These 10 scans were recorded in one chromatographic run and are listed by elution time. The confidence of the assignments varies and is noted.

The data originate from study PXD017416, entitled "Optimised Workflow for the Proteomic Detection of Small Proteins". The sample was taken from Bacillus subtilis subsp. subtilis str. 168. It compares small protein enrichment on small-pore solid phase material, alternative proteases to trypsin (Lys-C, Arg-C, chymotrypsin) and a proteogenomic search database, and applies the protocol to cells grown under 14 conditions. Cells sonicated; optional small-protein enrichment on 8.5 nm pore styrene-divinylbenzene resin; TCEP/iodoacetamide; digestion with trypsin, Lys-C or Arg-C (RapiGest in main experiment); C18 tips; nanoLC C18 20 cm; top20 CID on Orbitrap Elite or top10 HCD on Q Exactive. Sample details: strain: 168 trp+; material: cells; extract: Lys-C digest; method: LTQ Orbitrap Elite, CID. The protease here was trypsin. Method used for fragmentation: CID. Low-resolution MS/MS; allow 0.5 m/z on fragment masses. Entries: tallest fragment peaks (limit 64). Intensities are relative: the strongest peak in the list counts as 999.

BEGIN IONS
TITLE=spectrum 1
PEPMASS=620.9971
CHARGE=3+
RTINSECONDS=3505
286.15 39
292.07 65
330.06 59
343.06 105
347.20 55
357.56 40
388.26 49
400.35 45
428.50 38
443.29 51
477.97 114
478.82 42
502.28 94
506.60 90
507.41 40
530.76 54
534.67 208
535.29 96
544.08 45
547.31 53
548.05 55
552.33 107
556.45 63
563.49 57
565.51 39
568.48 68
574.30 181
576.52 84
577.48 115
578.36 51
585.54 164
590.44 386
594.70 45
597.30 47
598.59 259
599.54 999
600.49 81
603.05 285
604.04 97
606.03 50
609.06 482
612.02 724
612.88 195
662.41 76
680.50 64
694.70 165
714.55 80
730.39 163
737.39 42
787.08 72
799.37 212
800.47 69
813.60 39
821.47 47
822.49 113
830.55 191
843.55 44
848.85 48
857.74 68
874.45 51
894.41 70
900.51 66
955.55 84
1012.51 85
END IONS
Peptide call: (cam)-GSSLASRASSGEVLNGLAK (70%)
Observed mass: 1859.969 Da
Annotation:
388.26,y4
502.28,y5
574.30,b12(2+)
680.50,b14(2+)
694.70,y14(2+)
714.55,y7
730.39,y15(2+)
737.39,b15(2+)
787.08,y16(2+)
822.49,b17(2+)
830.55,y17(2+)
843.55,y8
874.45,b9
900.51,y9

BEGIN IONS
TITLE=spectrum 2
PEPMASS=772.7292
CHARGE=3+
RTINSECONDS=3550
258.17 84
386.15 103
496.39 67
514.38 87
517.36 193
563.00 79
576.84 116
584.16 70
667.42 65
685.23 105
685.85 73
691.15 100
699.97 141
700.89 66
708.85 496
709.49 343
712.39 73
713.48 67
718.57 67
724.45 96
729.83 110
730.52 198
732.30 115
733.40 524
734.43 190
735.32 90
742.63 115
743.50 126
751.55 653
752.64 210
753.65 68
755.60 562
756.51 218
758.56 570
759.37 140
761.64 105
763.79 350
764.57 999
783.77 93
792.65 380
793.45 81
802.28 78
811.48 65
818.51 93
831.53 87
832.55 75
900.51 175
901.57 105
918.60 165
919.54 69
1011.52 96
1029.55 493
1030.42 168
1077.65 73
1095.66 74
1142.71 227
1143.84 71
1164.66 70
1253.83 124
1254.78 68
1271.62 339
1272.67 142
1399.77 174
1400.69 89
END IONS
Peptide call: (carb)-RLGYQAVSPHSKTDPFENVK (30%)
Observed mass: 2315.166 Da
Annotation:
576.84,b10(2+)
699.97,y12(2+)
732.30,b6
733.40,y6
734.43,y6 13C
743.50,y13(2+)
792.65,b14(2+)
831.53,b7
900.51,b8-H2O
901.57,b8-H2O 13C
918.60,b8
919.54,b8 13C
1077.65,y9
1164.66,y10

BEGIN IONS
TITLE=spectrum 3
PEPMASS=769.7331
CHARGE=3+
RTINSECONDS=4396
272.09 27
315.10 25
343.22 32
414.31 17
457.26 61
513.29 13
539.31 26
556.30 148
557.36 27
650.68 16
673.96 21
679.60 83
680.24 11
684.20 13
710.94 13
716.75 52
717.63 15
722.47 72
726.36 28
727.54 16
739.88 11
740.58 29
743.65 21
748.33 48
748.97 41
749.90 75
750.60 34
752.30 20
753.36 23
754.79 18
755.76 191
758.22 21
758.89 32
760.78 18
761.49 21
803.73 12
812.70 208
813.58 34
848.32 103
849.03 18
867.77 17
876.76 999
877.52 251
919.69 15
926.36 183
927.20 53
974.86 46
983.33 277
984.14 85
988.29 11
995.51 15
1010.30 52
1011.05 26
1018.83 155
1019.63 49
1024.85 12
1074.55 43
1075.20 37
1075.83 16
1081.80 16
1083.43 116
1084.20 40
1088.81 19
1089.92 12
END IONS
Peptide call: (carb)-VEANVGAPQVAYRETFRTGAK (40%)
Observed mass: 2306.177 Da
Annotation:
272.09,b2
343.22,b3
457.26,b4
539.31,b5-NH3
556.30,b5
557.36,b5 13C
679.60,y6 or y19(3+)
812.70,y14(2+)
848.32,y15(2+)
876.76,y16(2+)
926.36,y17(2+)
983.33,y18(2+)
1018.83,y19(2+)
1083.43,y20(2+)

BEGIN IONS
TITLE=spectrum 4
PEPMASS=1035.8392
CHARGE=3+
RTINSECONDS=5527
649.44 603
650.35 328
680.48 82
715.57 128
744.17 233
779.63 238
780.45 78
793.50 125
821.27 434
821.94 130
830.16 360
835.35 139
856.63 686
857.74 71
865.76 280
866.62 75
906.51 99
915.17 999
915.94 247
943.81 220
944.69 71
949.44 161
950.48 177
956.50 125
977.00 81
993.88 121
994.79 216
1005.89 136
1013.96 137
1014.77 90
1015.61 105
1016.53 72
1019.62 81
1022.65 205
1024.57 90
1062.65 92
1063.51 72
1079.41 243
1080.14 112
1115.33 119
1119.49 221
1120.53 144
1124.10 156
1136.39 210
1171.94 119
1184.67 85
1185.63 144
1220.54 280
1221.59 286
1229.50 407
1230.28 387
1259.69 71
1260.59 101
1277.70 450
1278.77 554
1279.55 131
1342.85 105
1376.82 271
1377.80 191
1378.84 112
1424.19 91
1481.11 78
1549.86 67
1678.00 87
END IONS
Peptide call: (carb)-QSRQHLYEVNMGATAVGTGLNADPEYIK (85%)
Mass error: -0.9 ppm
Intensity explained: 60%
From protein: Aspartate ammonia-lyase (ansB, P26899)
Observed mass: 3104.496 Da
Order taken from the database: Q1-H5, E8-V9, N10-G12, P24-K28
Annotation:
649.44,y5
650.35,y5 13C
680.48,b5
715.57,b11(2+) or y14-H2O(2+)
744.17,b12(2+)
779.63,b13(2+)
793.50,b6
830.16,b14(2+)
835.35,y7
856.63,b15-H2O(2+)
865.76,b15(2+)
915.17,b16(2+)
949.44,y8
956.50,b7
1022.65,b19(2+)
1062.65,y9
1063.51,y9 13C
1079.41,b20(2+)
1119.49,y10
1120.53,y10 13C
1136.39,b21(2+)
1171.94,b22(2+)
1184.67,b9
1220.54,y11
1229.50,b23(2+)
1259.69,y12-H2O
1260.59,y12-NH3
1277.70,y12
1376.82,y13
1377.80,y13 13C

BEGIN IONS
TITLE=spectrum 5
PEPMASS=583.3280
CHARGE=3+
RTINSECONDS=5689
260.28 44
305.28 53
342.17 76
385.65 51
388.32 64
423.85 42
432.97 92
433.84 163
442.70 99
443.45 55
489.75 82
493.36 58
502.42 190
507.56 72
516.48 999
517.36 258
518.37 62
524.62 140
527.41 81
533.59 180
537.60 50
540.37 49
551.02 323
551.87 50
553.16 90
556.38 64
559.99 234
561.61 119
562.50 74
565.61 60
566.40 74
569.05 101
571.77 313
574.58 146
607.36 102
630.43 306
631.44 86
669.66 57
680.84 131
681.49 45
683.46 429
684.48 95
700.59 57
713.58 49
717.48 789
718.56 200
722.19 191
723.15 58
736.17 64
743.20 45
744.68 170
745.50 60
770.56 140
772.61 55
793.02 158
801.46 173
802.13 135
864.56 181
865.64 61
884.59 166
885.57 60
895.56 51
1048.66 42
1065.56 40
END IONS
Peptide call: (cam)-IRSIGVSNFSLEQLK (65%)
Observed mass: 1746.962 Da
Annotation:
260.28,y2
388.32,y3
432.97,y7(2+)
433.84,b8-H2O(2+)
442.70,b8(2+)
489.75,y8(2+)
516.48,b9(2+)
517.36,y4
518.37,y4 13C
527.41,b4
533.59,y9(2+)
551.02,b10-H2O(2+)
556.38,a5
559.99,b10(2+)
566.40,b5-H2O
607.36,b11-H2O(2+)
630.43,y5
631.44,y5 13C
680.84,b12(2+)
683.46,b6
684.48,b6 13C
717.48,y6
718.56,y6 13C
770.56,b7
801.46,b14(2+)
864.56,y7
865.64,y7 13C
884.59,b8
885.57,b8 13C
1065.56,y9

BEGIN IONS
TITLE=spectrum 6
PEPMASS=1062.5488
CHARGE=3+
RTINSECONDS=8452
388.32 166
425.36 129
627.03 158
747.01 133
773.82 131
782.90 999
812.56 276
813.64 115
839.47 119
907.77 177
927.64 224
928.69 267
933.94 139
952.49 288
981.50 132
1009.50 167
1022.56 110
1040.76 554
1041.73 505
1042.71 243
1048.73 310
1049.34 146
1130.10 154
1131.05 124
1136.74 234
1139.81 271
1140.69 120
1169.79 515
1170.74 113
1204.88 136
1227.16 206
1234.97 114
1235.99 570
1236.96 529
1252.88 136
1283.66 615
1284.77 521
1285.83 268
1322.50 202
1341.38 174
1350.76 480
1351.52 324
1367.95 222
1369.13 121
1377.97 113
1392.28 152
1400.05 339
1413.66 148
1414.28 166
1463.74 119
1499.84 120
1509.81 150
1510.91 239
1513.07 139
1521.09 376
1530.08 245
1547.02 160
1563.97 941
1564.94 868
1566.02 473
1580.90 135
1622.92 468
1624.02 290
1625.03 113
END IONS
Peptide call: (carb)-AMAAVGGDPDKINPEIPVDLVIDHSVQVDK (70%)
Observed mass: 3184.625 Da
Annotation:
388.32,b4
627.03,y11(2+)
782.90,y14(2+)
812.56,y7
927.64,y8
928.69,b10
933.94,y26(3+)
952.49,y17(2+)
1009.50,y18(2+)
1040.76,y9
1130.10,y20(2+) or b22(2+)
1139.81,y10
1140.69,y10 13C
1169.79,b12
1170.74,b12 13C
1235.99,y22(2+)
1252.88,y11
1283.66,b13
1284.77,b13 13C
1367.95,y12
1369.13,y12 13C
1400.05,y26(2+)
1413.66,b27(2+)
1509.81,b15
1547.02,y14-NH3
1563.97,y14
1564.94,y14 13C
1622.92,b16
1624.02,b16 13C

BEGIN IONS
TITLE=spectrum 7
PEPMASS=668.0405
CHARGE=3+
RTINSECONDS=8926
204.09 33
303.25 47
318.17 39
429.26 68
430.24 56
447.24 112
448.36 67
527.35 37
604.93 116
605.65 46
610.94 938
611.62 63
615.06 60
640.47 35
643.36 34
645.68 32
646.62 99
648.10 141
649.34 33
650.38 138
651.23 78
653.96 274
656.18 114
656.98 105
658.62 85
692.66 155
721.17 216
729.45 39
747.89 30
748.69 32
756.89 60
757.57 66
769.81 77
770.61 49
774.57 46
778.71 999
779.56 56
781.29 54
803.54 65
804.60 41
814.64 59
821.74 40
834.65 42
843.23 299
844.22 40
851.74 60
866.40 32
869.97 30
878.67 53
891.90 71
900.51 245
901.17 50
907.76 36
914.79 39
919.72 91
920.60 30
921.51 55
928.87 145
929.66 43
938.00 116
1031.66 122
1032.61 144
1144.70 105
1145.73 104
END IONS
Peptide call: (carb)-ELRLLARSVFVLDENGK (75%)
Observed mass: 2001.100 Da
Annotation:
204.09,y2
318.17,y3
429.26,y4-H2O
447.24,y4
610.94,y16(3+)
615.06,b10(2+)
650.38,b5-H2O
651.23,b5-H2O 13C
721.17,b12(2+)
774.57,y7
778.71,b13(2+)
843.23,b14(2+)
919.72,b16-H2O(2+)
921.51,y8
928.87,b16(2+)

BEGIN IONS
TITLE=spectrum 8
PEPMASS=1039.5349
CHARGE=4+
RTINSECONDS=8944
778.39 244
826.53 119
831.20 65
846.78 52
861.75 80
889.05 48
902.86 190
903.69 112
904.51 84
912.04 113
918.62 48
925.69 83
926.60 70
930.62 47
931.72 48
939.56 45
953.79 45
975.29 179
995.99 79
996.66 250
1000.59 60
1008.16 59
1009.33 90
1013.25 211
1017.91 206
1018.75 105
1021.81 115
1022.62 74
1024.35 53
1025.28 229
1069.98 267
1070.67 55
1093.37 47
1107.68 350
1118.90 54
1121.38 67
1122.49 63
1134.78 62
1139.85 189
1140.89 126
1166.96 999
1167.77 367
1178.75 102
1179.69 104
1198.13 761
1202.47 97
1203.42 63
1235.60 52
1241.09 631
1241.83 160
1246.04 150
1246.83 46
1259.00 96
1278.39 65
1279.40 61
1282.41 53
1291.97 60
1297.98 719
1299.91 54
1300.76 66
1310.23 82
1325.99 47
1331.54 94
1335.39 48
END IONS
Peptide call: YTGLEGDVLGIDRFGASAPGETIIN(deam)EYGFSVPNVVNRVK (30%) / YTGLEGDVLGIDRFGASAPGETIINEYGFSVPNVVN(deam)RVK (20%) / YTGLEGDVLGIDRFGASAPGETIINEYGFSVPN(deam)VVNRVK (20%) / YTGLEGDVLGIDRFGASAPGETIINEYGFSVPNVVNRVK isolated at M+1 (15%)
From protein: Transketolase (tkt, P45694)
Observed mass: 4154.110 Da
Annotation (best match):
912.04,b18(2+)
925.69,y8
975.29,y17(2+) or y27(3+)
1107.68,y31(3+)
1166.96,y21(2+)
1198.13,y34(3+)
1241.09,y35(3+)
1246.04,y23(2+)
1297.98,y37(3+)
1310.23,y25(2+)

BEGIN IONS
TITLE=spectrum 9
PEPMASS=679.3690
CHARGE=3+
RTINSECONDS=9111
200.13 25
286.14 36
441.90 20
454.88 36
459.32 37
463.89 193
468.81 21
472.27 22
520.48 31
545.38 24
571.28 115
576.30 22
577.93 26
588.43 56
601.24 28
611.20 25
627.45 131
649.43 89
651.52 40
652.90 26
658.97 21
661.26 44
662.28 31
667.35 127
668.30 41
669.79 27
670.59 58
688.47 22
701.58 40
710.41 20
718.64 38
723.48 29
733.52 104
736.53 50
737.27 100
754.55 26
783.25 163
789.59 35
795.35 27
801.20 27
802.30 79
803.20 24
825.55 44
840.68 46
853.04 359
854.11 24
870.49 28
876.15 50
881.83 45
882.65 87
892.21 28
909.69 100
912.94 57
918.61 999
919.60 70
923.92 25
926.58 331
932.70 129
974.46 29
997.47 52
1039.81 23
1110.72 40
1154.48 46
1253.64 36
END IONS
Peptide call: (carb)-ELADVVLVDIPQLENPTK (90%)
Mass error: +0.7 ppm
Intensity explained: 39%
From protein: Malate dehydrogenase (mdh, P49814)
Observed mass: 2035.085 Da
Order taken from the database: V6-L7, P11-Q12, N15-K18
Annotation:
286.14,b2
459.32,y4
463.89,y8(2+)
472.27,b4
520.48,y9(2+)
571.28,b5
577.93,y10(2+)
588.43,y5
627.45,y11(2+)
701.58,y6
733.52,y13(2+)
783.25,y14(2+)
789.59,b14(2+)
840.68,y15(2+)
876.15,y16(2+)
882.65,b8
909.69,y8-NH3
926.58,y8
932.70,y17(2+)
997.47,b9
1039.81,y9
1110.72,b10
1253.64,y11

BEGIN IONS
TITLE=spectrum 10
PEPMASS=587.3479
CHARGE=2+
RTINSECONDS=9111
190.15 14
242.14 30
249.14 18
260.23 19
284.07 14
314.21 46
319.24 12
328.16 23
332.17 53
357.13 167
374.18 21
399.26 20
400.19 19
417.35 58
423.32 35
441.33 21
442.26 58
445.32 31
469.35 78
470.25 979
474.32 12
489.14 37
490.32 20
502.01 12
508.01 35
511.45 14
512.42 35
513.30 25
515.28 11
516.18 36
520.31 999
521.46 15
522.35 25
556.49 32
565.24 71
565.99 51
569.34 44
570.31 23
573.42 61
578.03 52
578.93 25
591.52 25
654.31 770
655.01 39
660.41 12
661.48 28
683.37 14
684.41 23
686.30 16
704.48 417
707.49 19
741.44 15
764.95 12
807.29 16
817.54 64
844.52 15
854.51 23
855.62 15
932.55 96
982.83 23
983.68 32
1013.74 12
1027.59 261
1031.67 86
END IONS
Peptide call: (carb)-VVDLLAPYIK (90%)
Mass error: +0.6 ppm
Intensity explained: 74%
From protein: ATP synthase subunit beta (atpD, P37809)
Observed mass: 1172.681 Da
Order taken from the database: L5-A6
Annotation:
242.14,b2
260.23,y2
357.13,b3
423.32,y3
442.26,a4
470.25,b4
520.31,y4
521.46,y4 13C
654.31,b6
704.48,y6
817.54,y7
932.55,y8
1027.59,b9
1031.67,y9